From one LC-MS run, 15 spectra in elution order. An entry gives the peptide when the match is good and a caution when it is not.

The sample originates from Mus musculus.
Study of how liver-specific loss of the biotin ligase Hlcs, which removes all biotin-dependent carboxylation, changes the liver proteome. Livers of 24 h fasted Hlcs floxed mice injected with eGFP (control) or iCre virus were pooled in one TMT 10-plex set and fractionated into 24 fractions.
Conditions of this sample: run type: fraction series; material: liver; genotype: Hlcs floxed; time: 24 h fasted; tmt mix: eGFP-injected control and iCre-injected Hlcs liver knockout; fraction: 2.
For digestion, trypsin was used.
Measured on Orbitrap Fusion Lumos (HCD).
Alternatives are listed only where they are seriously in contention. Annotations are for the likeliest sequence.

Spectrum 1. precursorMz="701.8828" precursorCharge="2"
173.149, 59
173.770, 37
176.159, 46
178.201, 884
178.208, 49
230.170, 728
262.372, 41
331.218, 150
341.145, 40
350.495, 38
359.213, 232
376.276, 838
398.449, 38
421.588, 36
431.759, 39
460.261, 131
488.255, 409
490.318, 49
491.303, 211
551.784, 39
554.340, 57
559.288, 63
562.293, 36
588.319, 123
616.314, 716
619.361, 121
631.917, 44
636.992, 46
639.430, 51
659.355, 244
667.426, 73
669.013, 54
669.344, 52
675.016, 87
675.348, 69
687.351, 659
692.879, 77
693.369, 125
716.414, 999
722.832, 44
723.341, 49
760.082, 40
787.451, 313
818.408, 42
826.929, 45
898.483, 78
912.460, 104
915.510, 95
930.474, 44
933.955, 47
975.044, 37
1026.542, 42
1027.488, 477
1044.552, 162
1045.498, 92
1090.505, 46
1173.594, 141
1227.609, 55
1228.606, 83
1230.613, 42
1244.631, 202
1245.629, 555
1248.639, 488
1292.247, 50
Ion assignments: [(376.276, "y1"), (491.303, "y2"), (619.361, "y3"), (716.414, "y4"), (787.451, "y5"), (915.510, "y6"), (1044.552, "y7"), (359.213, "b1"), (488.255, "b2"), (616.314, "b3"), (687.351, "b4"), (912.460, "b6"), (1027.488, "b7"), (898.483, "y6-NH3"), (1026.542, "y7-H2O"), (669.344, "b4-H2O"), (331.218, "a1"), (460.261, "a2"), (588.319, "a3"), (659.355, "a4"), (692.879, "p-H2O²⁺"), (693.369, "p-NH3²⁺"), (341.145, "PQN[Deamidated] internal"), (230.170, "whole tag")]
Top hit: [TMT6plex]-EEQAPQN[Deamidated]K[TMT6plex]
Estimated confidence: 99%
Observed mass: 1401.751 Da

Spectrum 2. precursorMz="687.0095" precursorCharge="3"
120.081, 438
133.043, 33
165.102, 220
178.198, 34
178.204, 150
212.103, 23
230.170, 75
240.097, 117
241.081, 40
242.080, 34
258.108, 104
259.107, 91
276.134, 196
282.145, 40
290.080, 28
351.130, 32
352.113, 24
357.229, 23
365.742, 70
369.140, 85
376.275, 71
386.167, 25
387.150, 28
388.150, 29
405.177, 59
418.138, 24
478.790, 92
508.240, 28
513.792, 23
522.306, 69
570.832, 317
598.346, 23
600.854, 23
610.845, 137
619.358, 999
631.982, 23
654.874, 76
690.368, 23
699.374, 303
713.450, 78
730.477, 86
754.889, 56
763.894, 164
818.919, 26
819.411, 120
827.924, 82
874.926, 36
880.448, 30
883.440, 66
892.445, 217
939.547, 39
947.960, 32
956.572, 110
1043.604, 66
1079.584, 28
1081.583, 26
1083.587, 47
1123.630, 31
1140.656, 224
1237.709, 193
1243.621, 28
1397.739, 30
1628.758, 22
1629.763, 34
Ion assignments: [(376.275, "y1"), (730.477, "y4"), (365.742, "y4²⁺"), (956.572, "y6"), (478.790, "y6²⁺"), (1043.604, "y7"), (522.306, "y7²⁺"), (1140.656, "y8"), (570.832, "y8²⁺"), (1237.709, "y9"), (619.358, "y9²⁺"), (1397.739, "y10"), (699.374, "y10²⁺"), (763.894, "y11²⁺"), (827.924, "y12²⁺"), (892.445, "y13²⁺"), (276.134, "b2"), (405.177, "b3"), (713.450, "y4-NH3"), (357.229, "y4-NH3²⁺"), (939.547, "y6-NH3"), (513.792, "y7-NH3²⁺"), (1123.630, "y8-NH3"), (610.845, "y9-NH3²⁺"), (690.368, "y10-H2O²⁺"), (754.889, "y11-H2O²⁺"), (818.919, "y12-H2O²⁺"), (819.411, "y12-NH3²⁺"), (883.440, "y13-H2O²⁺"), (947.960, "y14-NH3²⁺"), (259.107, "b2-NH3"), (388.150, "b3-NH3"), (240.097, "QE-H2O internal"), (258.108, "QE internal"), (282.145, "PPS internal"), (290.080, "EC[Carbamidomethyl] internal"), (369.140, "EQE-H2O internal"), (386.167, "QEQ internal"), (387.150, "EQE internal"), (418.138, "QEC[Carbamidomethyl] internal"), (508.240, "PPSPE internal"), (120.081, "imm(F)"), (133.043, "imm(C(cam))"), (230.170, "whole tag")]
Top hit: FQEQEC[Carbamidomethyl]PPSPEPTRK[TMT6plex]
Estimated confidence: 99%
Observed mass: 2058.007 Da

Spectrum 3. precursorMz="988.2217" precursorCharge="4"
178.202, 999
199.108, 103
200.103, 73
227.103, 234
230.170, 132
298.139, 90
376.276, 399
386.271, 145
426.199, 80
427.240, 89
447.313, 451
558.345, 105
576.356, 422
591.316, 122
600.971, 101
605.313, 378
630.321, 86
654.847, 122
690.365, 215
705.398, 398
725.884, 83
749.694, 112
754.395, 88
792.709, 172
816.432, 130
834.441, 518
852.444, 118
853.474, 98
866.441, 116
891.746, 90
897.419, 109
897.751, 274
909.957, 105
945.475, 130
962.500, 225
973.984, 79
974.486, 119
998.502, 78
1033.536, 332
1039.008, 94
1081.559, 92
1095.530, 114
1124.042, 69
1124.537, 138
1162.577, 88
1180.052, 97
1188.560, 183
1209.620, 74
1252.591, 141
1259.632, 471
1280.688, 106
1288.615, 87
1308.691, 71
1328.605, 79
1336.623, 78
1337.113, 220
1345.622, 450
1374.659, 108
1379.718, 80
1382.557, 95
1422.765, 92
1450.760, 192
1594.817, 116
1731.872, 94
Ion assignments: [(376.276, "y1"), (447.313, "y2"), (576.356, "y3"), (705.398, "y4"), (834.441, "y5"), (962.500, "y6"), (1033.536, "y7"), (1162.577, "y8"), (1259.632, "y9"), (630.321, "y9²⁺"), (1374.659, "y10"), (386.271, "b1"), (853.474, "b6"), (427.240, "b6²⁺"), (1081.559, "b8"), (1209.620, "b9"), (605.313, "b9²⁺"), (1308.691, "b10"), (654.847, "b10²⁺"), (1379.718, "b11"), (690.365, "b11²⁺"), (1450.760, "b12"), (725.884, "b12²⁺"), (754.395, "b13²⁺"), (1594.817, "b14"), (1731.872, "b15"), (866.441, "b15²⁺"), (909.957, "b16²⁺"), (973.984, "b17²⁺"), (1095.530, "b19²⁺"), (1124.042, "b20²⁺"), (749.694, "b20³⁺"), (1188.560, "b21²⁺"), (792.709, "b21³⁺"), (1252.591, "b22²⁺"), (1345.622, "b24²⁺"), (897.419, "b24³⁺"), (558.345, "y3-H2O"), (816.432, "y5-H2O"), (945.475, "y6-NH3"), (1180.052, "b21-NH3²⁺"), (1336.623, "b24-H2O²⁺"), (1337.113, "b24-NH3²⁺"), (1280.688, "a10"), (1422.765, "a12"), (199.108, "PE-CO internal"), (200.103, "QA internal"), (227.103, "PE internal"), (298.139, "PEA internal"), (426.199, "PEAQ internal"), (230.170, "whole tag"), (897.751, "b24³⁺ 13C"), (974.486, "b17²⁺ 13C"), (1124.537, "b20²⁺ 13C")]
Top hit: [TMT6plex]-RPSGPENNQVAAGSHSQENGEQADPEAQEEEAK[TMT6plex] as its M+1 isotope
Estimated confidence: 99%
Observed mass: 3948.858 Da (M+1 peak)

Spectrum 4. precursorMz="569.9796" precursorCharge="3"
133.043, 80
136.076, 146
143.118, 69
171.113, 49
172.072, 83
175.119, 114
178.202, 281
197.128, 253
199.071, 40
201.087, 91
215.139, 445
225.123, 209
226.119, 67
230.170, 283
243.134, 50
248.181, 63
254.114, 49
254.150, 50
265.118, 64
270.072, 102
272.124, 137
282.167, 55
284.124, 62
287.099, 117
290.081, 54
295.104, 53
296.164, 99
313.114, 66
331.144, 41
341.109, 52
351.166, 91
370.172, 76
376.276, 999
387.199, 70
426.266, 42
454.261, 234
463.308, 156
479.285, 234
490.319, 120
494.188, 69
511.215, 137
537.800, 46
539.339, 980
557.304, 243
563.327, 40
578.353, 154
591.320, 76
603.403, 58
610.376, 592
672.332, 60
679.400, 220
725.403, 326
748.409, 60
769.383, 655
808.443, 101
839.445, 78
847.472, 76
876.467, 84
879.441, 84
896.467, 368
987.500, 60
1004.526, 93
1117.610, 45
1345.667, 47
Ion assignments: [(175.119, "y1"), (563.327, "y4"), (282.167, "y4²⁺"), (748.409, "y6"), (876.467, "y7"), (1004.526, "y8"), (1117.610, "y9"), (454.261, "b2"), (591.320, "b3"), (296.164, "b3²⁺"), (987.500, "y8-NH3"), (426.266, "a2"), (230.170, "whole tag")]
Top hit: [TMT6plex]-SHHLQQANIQFR
Estimated confidence: 90%
Observed mass: 1706.917 Da

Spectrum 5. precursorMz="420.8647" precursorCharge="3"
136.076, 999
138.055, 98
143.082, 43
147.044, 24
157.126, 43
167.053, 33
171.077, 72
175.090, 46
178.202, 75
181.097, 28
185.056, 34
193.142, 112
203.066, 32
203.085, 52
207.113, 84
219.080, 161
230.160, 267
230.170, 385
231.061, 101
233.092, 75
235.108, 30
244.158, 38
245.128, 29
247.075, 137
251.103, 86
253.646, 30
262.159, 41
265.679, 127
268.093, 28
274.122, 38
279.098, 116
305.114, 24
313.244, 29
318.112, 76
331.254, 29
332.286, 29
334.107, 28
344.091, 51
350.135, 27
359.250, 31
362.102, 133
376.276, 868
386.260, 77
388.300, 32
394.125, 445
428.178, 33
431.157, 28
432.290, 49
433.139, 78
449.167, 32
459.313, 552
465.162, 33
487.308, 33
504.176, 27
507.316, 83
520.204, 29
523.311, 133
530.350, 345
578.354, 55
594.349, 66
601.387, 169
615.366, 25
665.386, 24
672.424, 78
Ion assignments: [(376.276, "y1"), (523.311, "y2"), (262.159, "y2²⁺"), (594.349, "y3"), (665.386, "y4"), (279.098, "b2"), (394.125, "b3"), (359.250, "y1-NH3"), (459.313, "y2-CH4SO"), (230.160, "y2-CH4SO²⁺"), (253.646, "y2-NH3²⁺"), (530.350, "y3-CH4SO"), (601.387, "y4-CH4SO"), (672.424, "y5-CH4SO"), (251.103, "a2"), (274.122, "MAA internal"), (318.112, "DMA internal"), (362.102, "DDM internal"), (433.139, "DDMA internal"), (136.076, "imm(Y)"), (230.170, "whole tag")]
Top hit: YDDMAAAM[Oxidation]K[TMT6plex]
Estimated confidence: 99%
Observed mass: 1259.572 Da

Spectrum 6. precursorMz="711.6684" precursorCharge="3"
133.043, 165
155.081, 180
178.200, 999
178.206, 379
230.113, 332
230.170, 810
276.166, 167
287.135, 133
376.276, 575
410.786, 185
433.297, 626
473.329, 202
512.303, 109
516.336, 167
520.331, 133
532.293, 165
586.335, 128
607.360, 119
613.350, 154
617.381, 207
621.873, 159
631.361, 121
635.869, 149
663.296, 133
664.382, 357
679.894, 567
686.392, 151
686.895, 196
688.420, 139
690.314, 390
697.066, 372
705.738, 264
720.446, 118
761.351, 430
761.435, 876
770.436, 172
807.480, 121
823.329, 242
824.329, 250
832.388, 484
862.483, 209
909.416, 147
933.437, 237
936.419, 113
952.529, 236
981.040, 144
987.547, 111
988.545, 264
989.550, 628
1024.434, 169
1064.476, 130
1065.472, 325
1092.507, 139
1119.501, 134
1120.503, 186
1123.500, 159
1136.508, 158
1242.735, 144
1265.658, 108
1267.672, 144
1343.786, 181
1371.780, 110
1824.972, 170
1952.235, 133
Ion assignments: [(376.276, "y1"), (433.297, "y2"), (690.314, "b4"), (761.351, "b5"), (832.388, "b6"), (933.437, "b7"), (1119.501, "b9"), (516.336, "y3-CH4SO"), (617.381, "y4-CH4SO"), (688.420, "y5-CH4SO"), (133.043, "imm(C(cam))"), (230.170, "whole tag"), (1120.503, "b9 13C")]
Top hit: [TMT6plex]-DSEEAATGEC[Carbamidomethyl]TATM[Oxidation]GK[TMT6plex] as its M+1 isotope
Estimated confidence: 90%
Observed mass: 2131.983 Da (M+1 peak)

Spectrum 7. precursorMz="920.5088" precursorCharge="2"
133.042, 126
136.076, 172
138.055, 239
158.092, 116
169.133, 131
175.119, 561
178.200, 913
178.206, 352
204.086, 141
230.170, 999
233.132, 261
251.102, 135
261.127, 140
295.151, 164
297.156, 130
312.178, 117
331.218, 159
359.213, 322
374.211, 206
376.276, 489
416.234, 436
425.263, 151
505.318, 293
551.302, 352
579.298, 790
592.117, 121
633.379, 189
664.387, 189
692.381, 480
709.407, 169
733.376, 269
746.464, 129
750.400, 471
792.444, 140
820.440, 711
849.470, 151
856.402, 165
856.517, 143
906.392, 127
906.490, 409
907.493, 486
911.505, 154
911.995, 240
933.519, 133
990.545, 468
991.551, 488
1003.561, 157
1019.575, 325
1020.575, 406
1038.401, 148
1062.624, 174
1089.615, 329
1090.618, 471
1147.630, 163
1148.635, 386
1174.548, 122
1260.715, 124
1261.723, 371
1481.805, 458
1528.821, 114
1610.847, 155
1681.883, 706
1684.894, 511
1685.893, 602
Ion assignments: [(175.119, "y1"), (312.178, "y2"), (750.400, "y7"), (849.470, "y8"), (906.490, "y9"), (1019.575, "y10"), (1147.630, "y11"), (1260.715, "y12"), (359.213, "b1"), (416.234, "b2"), (579.298, "b3"), (692.381, "b4"), (820.440, "b5"), (933.519, "b6"), (990.545, "b7"), (1089.615, "b8"), (158.092, "y1-NH3"), (295.151, "y2-NH3"), (733.376, "y7-NH3"), (331.218, "a1"), (551.302, "a3"), (664.387, "a4"), (792.444, "a5"), (297.156, "PAQ internal"), (136.076, "imm(Y)"), (230.170, "whole tag"), (907.493, "y9 13C"), (991.551, "b7 13C"), (1020.575, "y10 13C"), (1090.618, "b8 13C"), (1148.635, "y11 13C"), (1261.723, "y12 13C")]
Top hit: [TMT6plex]-EGYLQIGVPAQAAHR as its M+1 isotope
Estimated confidence: 99%
Observed mass: 1839.003 Da (M+1 peak)

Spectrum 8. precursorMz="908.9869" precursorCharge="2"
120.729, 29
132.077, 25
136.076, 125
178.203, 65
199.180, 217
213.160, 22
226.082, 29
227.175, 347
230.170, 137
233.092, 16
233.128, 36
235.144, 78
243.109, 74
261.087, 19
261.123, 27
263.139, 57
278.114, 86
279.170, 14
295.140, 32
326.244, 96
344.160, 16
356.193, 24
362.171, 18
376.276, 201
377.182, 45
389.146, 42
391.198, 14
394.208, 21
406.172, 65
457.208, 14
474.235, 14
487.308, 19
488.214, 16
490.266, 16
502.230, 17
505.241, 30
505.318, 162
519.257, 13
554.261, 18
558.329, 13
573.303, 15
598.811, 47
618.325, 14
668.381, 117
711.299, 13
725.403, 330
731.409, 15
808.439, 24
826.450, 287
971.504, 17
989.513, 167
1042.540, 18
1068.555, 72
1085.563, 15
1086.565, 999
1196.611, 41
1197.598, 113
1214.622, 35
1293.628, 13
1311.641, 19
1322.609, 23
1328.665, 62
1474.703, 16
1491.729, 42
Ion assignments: [(376.276, "y1"), (505.318, "y2"), (668.381, "y3"), (725.403, "y4"), (826.450, "y5"), (989.513, "y6"), (1086.565, "y7"), (1214.622, "y8"), (1328.665, "y9"), (1491.729, "y10"), (227.175, "b2"), (326.244, "b3"), (731.409, "b6"), (487.308, "y2-H2O"), (808.439, "y5-H2O"), (971.504, "y6-H2O"), (1068.555, "y7-H2O"), (1196.611, "y8-H2O"), (1197.598, "y8-NH3"), (598.811, "y8-H2O²⁺"), (1311.641, "y9-NH3"), (1474.703, "y10-NH3"), (199.180, "a2"), (213.160, "IV internal"), (233.128, "PY-CO internal"), (235.144, "VY-CO internal"), (243.109, "NQ internal"), (261.123, "PY internal"), (263.139, "VY internal"), (278.114, "YN internal"), (344.160, "PYT-H2O internal"), (362.171, "PYT internal"), (377.182, "VYN internal"), (406.172, "YNQ internal"), (490.266, "IVYN internal"), (505.241, "VYNQ internal"), (711.299, "PYTGYE internal"), (136.076, "imm(Y)"), (230.170, "whole tag")]
Top hit: IIVYNQPYTGYEK[TMT6plex]
Estimated confidence: 99%
Observed mass: 1815.959 Da

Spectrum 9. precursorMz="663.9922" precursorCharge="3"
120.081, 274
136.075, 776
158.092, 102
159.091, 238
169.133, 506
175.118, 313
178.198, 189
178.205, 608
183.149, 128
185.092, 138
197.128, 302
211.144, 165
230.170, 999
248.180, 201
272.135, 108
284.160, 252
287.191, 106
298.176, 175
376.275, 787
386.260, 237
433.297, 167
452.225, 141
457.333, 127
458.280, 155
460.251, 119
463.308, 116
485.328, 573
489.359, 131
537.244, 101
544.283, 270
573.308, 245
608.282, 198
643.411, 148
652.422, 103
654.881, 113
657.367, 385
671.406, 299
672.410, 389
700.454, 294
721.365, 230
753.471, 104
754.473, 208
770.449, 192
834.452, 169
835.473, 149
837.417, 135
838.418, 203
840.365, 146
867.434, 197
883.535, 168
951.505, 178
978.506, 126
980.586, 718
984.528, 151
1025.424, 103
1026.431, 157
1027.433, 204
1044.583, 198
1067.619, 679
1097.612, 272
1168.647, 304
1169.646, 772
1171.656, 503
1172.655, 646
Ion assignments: [(175.118, "y1"), (452.225, "y3"), (1025.424, "y9"), (287.191, "b1"), (386.260, "b2"), (485.328, "b3"), (671.406, "b4"), (158.092, "y1-NH3"), (272.135, "y2-NH3"), (457.333, "a3"), (643.411, "a4"), (136.075, "imm(Y)"), (159.091, "imm(W)"), (230.170, "whole tag"), (672.410, "b4 13C"), (1026.431, "y9 13C"), (1027.433, "y9 13C2")]
Top hit: [TMT6plex]-GVVWYQGESNADYNR as its M+3 isotope
Estimated confidence: 80%
Observed mass: 1988.955 Da (M+3 peak)

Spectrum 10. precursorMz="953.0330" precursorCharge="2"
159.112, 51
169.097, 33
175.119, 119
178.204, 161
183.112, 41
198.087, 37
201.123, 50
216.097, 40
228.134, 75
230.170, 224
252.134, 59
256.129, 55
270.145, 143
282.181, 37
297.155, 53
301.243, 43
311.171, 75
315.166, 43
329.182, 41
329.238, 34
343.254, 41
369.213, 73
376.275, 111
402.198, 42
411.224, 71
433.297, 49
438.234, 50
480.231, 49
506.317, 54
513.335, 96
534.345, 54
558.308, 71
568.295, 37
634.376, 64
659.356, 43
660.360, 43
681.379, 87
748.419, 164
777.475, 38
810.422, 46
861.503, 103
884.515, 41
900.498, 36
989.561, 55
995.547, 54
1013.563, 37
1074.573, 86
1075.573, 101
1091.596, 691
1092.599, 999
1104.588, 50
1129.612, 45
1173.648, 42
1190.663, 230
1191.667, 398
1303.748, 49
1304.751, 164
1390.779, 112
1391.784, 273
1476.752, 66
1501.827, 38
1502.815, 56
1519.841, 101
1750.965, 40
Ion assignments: [(376.275, "y1"), (433.297, "y2"), (534.345, "y3"), (329.238, "b1"), (558.308, "b3"), (659.356, "b4"), (301.243, "a1"), (230.170, "whole tag")]
Top hit: [TMT6plex]-VNDTIQ[Deamidated]IDLETGK[TMT6plex]
Estimated confidence: 45%
Observed mass: 1904.051 Da

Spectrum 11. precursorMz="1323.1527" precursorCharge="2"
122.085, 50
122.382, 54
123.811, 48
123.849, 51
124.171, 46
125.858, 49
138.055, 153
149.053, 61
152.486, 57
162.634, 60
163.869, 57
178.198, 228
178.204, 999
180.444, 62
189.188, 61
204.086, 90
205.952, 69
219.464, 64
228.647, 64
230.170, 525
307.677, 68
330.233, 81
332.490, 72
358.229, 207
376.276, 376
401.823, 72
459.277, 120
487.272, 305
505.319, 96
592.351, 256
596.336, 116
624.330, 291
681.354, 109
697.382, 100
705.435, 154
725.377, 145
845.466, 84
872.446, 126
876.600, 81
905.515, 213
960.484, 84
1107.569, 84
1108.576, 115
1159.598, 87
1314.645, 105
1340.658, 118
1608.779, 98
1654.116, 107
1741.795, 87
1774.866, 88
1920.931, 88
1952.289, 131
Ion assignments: [(376.276, "y1"), (505.319, "y2"), (592.351, "y3"), (705.435, "y4"), (905.515, "y6"), (1107.569, "y8"), (358.229, "b1"), (487.272, "b2"), (624.330, "b3"), (725.377, "b4"), (872.446, "b5"), (1159.598, "b8"), (330.233, "a1"), (459.277, "a2"), (596.336, "a3"), (697.382, "a4"), (230.170, "whole tag"), (1108.576, "y8 13C")]
Top hit: [TMT6plex]-QEHTFSSLFC[Carbamidomethyl]ASDAEISEK[TMT6plex] as its M+1 isotope
Estimated confidence: 99%
Observed mass: 2644.291 Da (M+1 peak)

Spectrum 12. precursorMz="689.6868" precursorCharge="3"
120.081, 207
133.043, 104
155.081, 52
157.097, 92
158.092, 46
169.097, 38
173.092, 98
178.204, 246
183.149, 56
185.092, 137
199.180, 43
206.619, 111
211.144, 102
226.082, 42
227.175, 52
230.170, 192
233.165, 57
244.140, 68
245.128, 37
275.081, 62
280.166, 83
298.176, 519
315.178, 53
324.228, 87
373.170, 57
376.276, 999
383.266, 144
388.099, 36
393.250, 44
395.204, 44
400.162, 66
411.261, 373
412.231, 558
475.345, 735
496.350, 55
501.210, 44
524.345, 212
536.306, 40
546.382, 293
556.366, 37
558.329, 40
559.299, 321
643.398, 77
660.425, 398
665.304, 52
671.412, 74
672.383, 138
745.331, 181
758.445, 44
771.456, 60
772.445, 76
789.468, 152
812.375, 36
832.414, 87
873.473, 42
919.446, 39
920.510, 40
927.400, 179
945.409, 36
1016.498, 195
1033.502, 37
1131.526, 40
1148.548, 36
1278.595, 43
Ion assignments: [(376.276, "y1"), (475.345, "y2"), (546.382, "y3"), (660.425, "y4"), (789.468, "y5"), (920.510, "y6"), (185.092, "b2"), (298.176, "b3"), (411.261, "b4"), (524.345, "b5"), (671.412, "b6"), (758.445, "b7"), (873.473, "b8"), (1033.502, "b9"), (1278.595, "b11"), (643.398, "y4-NH3"), (771.456, "y5-H2O"), (772.445, "y5-NH3"), (280.166, "b3-H2O"), (393.250, "b4-H2O"), (157.097, "a2"), (383.266, "a4"), (496.350, "a5"), (183.149, "PL-CO internal"), (199.180, "LI-CO internal"), (211.144, "PL internal"), (227.175, "LI internal"), (275.081, "C[Carbamidomethyl]N internal"), (324.228, "PLI internal"), (120.081, "imm(F)"), (133.043, "imm(C(cam))"), (230.170, "whole tag")]
Top hit: SPLIIFSDC[Carbamidomethyl]NMENAVK[TMT6plex]
Estimated confidence: 99%
Observed mass: 2066.039 Da

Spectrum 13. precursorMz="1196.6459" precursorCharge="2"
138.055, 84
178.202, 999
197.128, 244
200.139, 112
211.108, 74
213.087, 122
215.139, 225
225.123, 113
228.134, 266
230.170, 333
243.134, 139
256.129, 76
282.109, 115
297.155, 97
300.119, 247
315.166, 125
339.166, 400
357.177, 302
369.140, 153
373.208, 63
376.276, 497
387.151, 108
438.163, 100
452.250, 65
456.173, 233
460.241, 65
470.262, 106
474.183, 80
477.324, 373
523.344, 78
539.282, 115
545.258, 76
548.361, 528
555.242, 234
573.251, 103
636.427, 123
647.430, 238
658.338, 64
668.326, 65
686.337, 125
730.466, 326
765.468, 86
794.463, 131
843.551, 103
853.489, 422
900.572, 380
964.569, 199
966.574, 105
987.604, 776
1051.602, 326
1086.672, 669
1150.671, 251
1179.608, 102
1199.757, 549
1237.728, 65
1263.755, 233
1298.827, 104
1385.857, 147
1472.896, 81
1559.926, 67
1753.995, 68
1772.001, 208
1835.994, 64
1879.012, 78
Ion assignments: [(376.276, "y1"), (477.324, "y2"), (548.361, "y3"), (647.430, "y4"), (794.463, "y5"), (964.569, "y7"), (1051.602, "y8"), (1150.671, "y9"), (1263.755, "y10"), (1835.994, "y16"), (243.134, "b2"), (357.177, "b3"), (470.262, "b4"), (730.466, "y5-CH4SO"), (843.551, "y6-CH4SO"), (900.572, "y7-CH4SO"), (987.604, "y8-CH4SO"), (1086.672, "y9-CH4SO"), (1199.757, "y10-CH4SO"), (1298.827, "y11-CH4SO"), (1385.857, "y12-CH4SO"), (1472.896, "y13-CH4SO"), (1559.926, "y14-CH4SO"), (1772.001, "y16-CH4SO"), (225.123, "b2-H2O"), (339.166, "b3-H2O"), (452.250, "b4-H2O"), (539.282, "b5-H2O"), (215.139, "a2"), (282.109, "SPD-H2O internal"), (297.155, "NLS-H2O internal"), (300.119, "SPD internal"), (315.166, "NLS internal"), (387.151, "SPDS internal"), (474.183, "PDSSS internal"), (573.251, "PDSSSV internal"), (230.170, "whole tag")]
Top hit: EINLSPDSSSVIVSGLM[Oxidation]VATK[TMT6plex]
Estimated confidence: 99%
Observed mass: 2391.277 Da

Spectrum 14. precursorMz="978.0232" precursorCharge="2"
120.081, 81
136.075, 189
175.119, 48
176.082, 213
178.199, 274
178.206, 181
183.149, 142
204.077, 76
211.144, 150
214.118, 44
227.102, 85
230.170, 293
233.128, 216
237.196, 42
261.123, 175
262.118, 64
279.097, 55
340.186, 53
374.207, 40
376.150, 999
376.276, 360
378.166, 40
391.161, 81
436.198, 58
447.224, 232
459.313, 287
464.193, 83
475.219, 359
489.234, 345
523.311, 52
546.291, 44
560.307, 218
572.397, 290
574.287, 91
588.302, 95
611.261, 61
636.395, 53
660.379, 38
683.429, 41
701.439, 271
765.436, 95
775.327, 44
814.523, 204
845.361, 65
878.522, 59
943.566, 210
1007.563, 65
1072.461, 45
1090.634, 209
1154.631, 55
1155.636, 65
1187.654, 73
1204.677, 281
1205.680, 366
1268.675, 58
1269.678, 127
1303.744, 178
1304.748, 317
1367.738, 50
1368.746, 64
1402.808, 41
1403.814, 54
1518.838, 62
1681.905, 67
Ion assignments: [(376.276, "y1"), (523.311, "y2"), (636.395, "y3"), (765.436, "y4"), (878.522, "y5"), (1007.563, "y6"), (1154.631, "y7"), (1268.675, "y8"), (1367.738, "y9"), (211.144, "b2"), (374.207, "b3"), (489.234, "b4"), (588.302, "b5"), (459.313, "y2-CH4SO"), (572.397, "y3-CH4SO"), (701.439, "y4-CH4SO"), (814.523, "y5-CH4SO"), (943.566, "y6-CH4SO"), (1090.634, "y7-CH4SO"), (1204.677, "y8-CH4SO"), (1303.744, "y9-CH4SO"), (1402.808, "y10-CH4SO"), (183.149, "a2"), (560.307, "a5"), (376.150, "PYD internal"), (378.166, "YDV internal"), (391.161, "NFE internal"), (475.219, "PYDV internal"), (574.287, "PYDVV internal"), (120.081, "imm(F)"), (136.075, "imm(Y)"), (230.170, "whole tag"), (1155.636, "y7 13C"), (1205.680, "y8-CH4SO 13C"), (1368.746, "y9 13C"), (1403.814, "y10-CH4SO 13C")]
Top hit: LPYDVVNFEIELM[Oxidation]K[TMT6plex]
Estimated confidence: 99%
Observed mass: 1954.032 Da

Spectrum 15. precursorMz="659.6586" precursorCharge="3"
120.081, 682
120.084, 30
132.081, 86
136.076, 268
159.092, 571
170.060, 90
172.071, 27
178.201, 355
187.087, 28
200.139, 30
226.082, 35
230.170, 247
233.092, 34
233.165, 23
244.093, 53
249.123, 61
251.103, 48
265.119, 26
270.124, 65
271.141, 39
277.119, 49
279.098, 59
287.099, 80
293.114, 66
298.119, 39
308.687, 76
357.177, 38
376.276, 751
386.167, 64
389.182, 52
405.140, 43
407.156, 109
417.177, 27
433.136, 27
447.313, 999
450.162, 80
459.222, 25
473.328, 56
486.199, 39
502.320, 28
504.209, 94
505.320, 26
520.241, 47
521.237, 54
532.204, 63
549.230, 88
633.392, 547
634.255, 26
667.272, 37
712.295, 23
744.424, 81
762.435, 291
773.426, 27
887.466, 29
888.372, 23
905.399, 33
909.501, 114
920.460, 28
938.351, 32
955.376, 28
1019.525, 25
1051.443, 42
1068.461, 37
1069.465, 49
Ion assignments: [(376.276, "y1"), (447.313, "y2"), (633.392, "y3"), (762.435, "y4"), (909.501, "y5"), (279.098, "b2"), (450.162, "b4"), (549.230, "b5"), (712.295, "b6"), (955.376, "b8"), (1068.461, "b9"), (308.687, "y3-NH3²⁺"), (744.424, "y4-H2O"), (433.136, "b4-NH3"), (532.204, "b5-NH3"), (938.351, "b8-NH3"), (1051.443, "b9-NH3"), (251.103, "a2"), (521.237, "a5"), (172.071, "GN internal"), (226.082, "EN-H2O internal"), (244.093, "EN internal"), (249.123, "FE-CO internal"), (265.119, "YE-CO internal"), (271.141, "GNV internal"), (277.119, "FE internal"), (287.099, "DGN internal"), (293.114, "YE internal"), (357.177, "ENL internal"), (386.167, "DGNV internal"), (407.156, "YEN internal"), (520.241, "YENL internal"), (120.081, "imm(F)"), (136.076, "imm(Y)"), (159.092, "imm(W)"), (230.170, "whole tag"), (1069.465, "b9 13C")]
Top hit: YDGNVYENLFEWAK[TMT6plex]
Estimated confidence: 99%
Observed mass: 1975.954 Da